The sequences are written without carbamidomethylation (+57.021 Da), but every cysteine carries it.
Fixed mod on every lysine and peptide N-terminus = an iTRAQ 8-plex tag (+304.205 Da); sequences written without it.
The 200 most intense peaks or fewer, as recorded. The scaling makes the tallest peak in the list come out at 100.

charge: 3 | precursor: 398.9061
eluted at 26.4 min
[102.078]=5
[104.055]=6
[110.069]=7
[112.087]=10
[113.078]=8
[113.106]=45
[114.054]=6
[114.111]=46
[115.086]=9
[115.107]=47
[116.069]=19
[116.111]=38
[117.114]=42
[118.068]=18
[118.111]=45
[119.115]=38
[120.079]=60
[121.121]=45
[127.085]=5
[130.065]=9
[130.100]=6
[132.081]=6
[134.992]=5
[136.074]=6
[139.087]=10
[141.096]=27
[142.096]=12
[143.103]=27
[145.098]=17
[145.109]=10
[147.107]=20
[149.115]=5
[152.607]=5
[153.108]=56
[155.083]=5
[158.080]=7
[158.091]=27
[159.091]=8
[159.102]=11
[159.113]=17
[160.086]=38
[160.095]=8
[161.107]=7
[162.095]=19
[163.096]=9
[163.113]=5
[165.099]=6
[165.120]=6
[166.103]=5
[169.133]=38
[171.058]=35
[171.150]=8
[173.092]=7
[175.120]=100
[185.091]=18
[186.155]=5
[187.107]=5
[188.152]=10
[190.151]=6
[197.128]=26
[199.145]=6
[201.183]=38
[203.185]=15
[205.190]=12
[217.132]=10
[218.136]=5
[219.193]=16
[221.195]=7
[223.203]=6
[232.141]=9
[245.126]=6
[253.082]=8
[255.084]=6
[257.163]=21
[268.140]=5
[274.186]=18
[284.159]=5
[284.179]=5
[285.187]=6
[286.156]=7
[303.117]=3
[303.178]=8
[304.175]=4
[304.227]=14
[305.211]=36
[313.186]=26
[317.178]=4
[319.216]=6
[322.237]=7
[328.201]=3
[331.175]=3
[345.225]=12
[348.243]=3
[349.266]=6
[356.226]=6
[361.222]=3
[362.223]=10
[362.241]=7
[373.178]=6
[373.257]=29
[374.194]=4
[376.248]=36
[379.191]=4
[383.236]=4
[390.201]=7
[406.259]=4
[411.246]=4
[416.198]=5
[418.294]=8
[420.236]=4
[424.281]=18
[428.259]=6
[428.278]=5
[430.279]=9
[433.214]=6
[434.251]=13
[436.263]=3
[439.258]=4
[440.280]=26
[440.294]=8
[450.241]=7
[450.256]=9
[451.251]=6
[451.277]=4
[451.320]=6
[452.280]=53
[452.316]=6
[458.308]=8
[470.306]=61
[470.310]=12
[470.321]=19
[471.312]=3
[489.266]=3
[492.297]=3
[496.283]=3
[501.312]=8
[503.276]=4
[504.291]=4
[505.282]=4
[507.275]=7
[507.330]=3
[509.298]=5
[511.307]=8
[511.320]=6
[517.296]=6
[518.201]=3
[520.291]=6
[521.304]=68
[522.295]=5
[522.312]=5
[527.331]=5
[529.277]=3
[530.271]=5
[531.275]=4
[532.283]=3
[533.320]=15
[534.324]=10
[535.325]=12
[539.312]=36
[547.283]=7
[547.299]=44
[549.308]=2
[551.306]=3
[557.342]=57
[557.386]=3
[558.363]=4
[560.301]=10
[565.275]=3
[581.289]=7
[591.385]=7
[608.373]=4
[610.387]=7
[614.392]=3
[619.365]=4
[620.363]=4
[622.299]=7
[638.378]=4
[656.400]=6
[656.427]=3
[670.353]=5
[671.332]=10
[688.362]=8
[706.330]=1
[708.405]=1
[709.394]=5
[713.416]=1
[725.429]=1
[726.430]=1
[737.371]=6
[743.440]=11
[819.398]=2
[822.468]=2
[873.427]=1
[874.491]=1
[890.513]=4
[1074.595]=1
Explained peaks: 175.120 (y1) | 521.304 (b2-H2O) | 557.342 (y5) | 452.280 (b1) | 115.107 (reporter) | 114.111 (reporter) | 113.106 (reporter) | 118.111 (reporter) | 121.121 (reporter) | 117.114 (reporter) | 119.115 (reporter) | 116.111 (reporter) | 305.211 (intact tag) | 539.312 (b2) | 373.257 (y3) | 158.091 (y1-NH3) | 257.163 (y2-NH3) | 424.281 (a1) | 274.186 (y2) | 470.310 (y4) | 743.440 (y7) | 112.087 (imm. R-NH3) | 610.387 (a3) | 511.320 (a2) | 656.400 (y6) | 356.226 (y3-NH3) | 284.159 (int VSP) | 620.363 (b3-H2O) | 638.378 (b3) | 471.312 (y4 isotope) | 822.468 (b5) | 725.429 (y7-H2O)
Possible sequences:
1. FSVSPVVR, high, 99%
Mods: only the fixed ones; Elemental formula: C48[13C]7H91N14[15N]O14; Theoretical neutral mass: 1193.7075 Da; Share of listed intensity explained: 36%; Protein match: Elongation factor 2 (Eef2, P58252); Protein's organism: Mus musculus; Stretches of unproven order: none

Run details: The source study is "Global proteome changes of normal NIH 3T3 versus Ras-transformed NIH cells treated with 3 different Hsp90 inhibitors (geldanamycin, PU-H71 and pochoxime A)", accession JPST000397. The sample derives from Mus musculus. Experimental condition: material: cultured fibroblast cells; time: 24 h treatment; medium: DMEM with 10% fetal bovine serum; mixed in run: normal NIH-3T3 and Ras-transformed NIH-3T3 cells treated with vehicle (DMSO), geldanamycin, PU-H71 or pochoxime A. Protein digestion was performed with trypsin. Measured on TripleTOF 5600.